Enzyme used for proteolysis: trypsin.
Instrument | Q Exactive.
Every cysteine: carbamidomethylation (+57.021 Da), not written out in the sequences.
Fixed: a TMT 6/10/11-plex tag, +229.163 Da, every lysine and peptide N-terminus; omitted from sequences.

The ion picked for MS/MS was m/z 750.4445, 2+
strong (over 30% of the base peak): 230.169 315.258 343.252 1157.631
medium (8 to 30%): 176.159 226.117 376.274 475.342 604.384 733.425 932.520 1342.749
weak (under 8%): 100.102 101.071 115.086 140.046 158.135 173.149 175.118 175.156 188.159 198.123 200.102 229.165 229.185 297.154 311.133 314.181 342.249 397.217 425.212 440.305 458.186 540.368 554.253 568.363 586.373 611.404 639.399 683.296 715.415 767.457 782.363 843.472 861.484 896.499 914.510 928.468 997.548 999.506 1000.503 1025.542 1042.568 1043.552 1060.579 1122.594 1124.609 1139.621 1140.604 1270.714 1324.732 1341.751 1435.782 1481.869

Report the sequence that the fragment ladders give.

Precursor (2+) at m/z 750.4445: neutral mass 1498.874 Da.

y ions in order from the C-terminus, measured from water plus a proton (19.018):
y1 376.274: +357.256 = K(+229.16)
y2 475.342: +99.068 = V
y3 604.384: +129.042 = E
y4 733.425: +129.041 = E
y5 861.484: +128.059 = Q
y6 932.520: +71.036 = A
y7 1060.579: +128.059 = Q
y8 1157.631: +97.052 = P
Gap between the last y ion and the whole peptide (MH+): 342.25 = L/I with the terminal +229.16

b series, N-terminal residue first, counted from a proton (1.007):
b1 343.252: +342.245 = L/I with the terminal +229.16
b2 440.305: +97.053 = P
b3 568.363: +128.058 = Q
b4 639.399: +71.036 = A
b5 767.457: +128.058 = Q
b6 896.499: +129.042 = E
b7 1025.542: +129.043 = E
b8 1124.609: +99.067 = V
Last b ion to MH+ minus water: 357.26 = K(+229.16)

The match is LPQAQEEVK (calculated mass 1498.876 Da). The masses do not tell L from I, so that choice is not read from the ladders.

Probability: 99%
Fragment assignments:
y(1) +K 376.27
y(2) +V 475.34
y(3) +E 604.38
y(4) +E 733.43
y(5) +Q 861.48
y(6) +A 932.52
y(7) +Q 1060.58
y(8) +P 1157.63
b(1) +L 343.25
b(2) +P 440.31
b(3) +Q 568.36
b(4) +A 639.40
b(5) +Q 767.46
b(6) +E 896.50
b(7) +E 1025.54
b(8) +V 1124.61
y(3)-H2O 586.37
y(4)-H2O 715.42
y(5)-H2O 843.47
y(6)-H2O 914.51
y(7)-H2O 1042.57
y(7)-NH3 1043.55
y(8)-H2O 1139.62
y(8)-NH3 1140.60
a(1) 315.26
a(3) 540.37
a(4) 611.40
a(7) 997.55
int(PQ-CO) 198.12
int(QA) 200.10
int(PQ) 226.12
int(PQA) 297.15
int(PQAQ) 425.21
int(AQEE) 458.19
int(PQAQE) 554.25
int(PQAQEE) 683.30
imm. Q 101.07
intact tag 230.17